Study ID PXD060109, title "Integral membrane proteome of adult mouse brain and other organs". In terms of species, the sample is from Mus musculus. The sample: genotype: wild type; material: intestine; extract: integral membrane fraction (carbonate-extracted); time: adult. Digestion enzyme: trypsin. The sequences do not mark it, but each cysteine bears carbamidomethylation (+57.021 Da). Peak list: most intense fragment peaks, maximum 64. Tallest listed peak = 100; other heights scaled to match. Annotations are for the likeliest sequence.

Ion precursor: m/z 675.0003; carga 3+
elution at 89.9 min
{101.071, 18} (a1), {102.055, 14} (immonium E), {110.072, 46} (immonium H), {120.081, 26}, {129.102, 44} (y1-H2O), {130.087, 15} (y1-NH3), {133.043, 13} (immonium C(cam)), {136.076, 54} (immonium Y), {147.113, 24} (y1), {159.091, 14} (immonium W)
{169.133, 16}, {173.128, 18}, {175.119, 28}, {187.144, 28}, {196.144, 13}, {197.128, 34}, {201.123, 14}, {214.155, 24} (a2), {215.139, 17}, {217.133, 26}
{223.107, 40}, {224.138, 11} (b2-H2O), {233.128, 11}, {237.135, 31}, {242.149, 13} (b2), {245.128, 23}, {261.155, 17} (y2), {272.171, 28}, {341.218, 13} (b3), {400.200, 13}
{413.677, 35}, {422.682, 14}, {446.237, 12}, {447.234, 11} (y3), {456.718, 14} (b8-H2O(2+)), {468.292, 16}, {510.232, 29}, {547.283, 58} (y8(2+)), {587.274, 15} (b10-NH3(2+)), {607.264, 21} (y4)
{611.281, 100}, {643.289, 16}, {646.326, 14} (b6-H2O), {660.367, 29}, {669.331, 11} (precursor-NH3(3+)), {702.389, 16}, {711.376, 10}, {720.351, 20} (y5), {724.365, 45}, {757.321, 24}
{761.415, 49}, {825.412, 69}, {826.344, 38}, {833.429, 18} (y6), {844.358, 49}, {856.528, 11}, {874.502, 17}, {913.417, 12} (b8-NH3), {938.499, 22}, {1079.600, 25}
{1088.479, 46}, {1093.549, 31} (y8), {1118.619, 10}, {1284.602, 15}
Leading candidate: QLVEGHHEPYLLCWNK (confidence 0.99)
Modifications: only the fixed ones; Molecular formula: C92H135N25O25S; Error: +0.4 ppm; Backbone bonds with an ion: 9 of 15; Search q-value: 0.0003; Precursor neutral mass: 2021.979 Da; Order taken from the database: Q1-L2, E4-E8, P9-Y10